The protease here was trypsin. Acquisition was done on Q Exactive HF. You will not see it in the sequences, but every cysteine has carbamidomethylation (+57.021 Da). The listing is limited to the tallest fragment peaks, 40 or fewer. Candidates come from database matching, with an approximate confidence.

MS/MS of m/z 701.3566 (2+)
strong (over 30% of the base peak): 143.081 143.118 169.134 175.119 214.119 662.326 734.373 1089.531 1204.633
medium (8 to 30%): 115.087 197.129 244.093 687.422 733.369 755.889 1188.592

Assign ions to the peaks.
| m/z | ion |
|---|---|
| 175.119 | y1 +R |
| 662.326 | y5 |
| 733.369 | y6 +A |
| 1089.531 | y9 +DQL |
| 1188.592 | y10 +V |
| 143.081 | b2 +AA |
| 214.119 | b3 +A |
| 115.087 | a2 |
| 244.093 | int DQ |

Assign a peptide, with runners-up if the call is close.
AAAVDQLATWAER (secure)

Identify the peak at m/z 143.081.
The signal at m/z 143.081 is annotated b2: the first 2 residues (AA), charge 1+.